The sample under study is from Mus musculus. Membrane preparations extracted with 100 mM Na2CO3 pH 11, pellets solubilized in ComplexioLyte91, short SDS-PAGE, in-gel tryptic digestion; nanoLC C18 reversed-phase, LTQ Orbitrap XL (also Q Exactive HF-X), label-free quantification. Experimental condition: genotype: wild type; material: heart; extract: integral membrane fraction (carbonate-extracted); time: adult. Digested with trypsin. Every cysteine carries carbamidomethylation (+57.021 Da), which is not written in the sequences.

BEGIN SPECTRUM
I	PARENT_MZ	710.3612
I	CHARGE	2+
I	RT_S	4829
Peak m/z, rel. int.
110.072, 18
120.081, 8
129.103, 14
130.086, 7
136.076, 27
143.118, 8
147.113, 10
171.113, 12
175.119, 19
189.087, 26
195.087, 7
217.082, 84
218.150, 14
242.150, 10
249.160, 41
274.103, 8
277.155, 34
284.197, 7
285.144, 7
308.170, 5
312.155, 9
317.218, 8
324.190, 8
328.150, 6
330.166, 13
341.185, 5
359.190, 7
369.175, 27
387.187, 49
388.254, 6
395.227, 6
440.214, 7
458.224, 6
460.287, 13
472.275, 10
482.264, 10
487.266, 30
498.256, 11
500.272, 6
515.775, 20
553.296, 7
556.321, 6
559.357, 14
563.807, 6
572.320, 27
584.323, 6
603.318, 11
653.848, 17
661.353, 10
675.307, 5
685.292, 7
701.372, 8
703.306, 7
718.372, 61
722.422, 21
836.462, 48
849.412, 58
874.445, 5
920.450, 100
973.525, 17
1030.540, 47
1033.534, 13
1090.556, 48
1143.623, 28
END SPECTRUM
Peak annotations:
  147.11 y1+
  218.15 y2+
  317.22 y3+
  388.25 y4+
  661.35 y7+
  718.37 y8+
  849.41 y9+
  920.45 y10+
  1033.53 y11+
  1090.56 y12+
  217.08 b2+
  330.17 b3+
  387.19 b4+
  500.27 b5+
  129.10 y1-H2O+
  130.09 y1-NH3+
  472.28 y5-NH3+
  312.16 b3-H2O+
  369.18 b4-H2O+
  482.26 b5-H2O+
  553.30 b6-H2O+
  189.09 a2+
  359.19 a4+
  143.12 internal IG-CO
  171.11 internal IG
  242.15 internal GIA
  274.10 internal S(fo)GT
  284.20 internal IGI
Leading candidate: SEIGIAMGS(fo)GTAVAK
Estimated confidence: 0.60
Alternative assignments: SEIGIAMGSGT(fo)AVAK, 0.25
Protein match: Sarcoplasmic/endoplasmic reticulum calcium ATPase 2 (Atp2a2, O55143)
Residues: 713-727
Protein's organism: Mus musculus
Observed mass: 1418.708 Da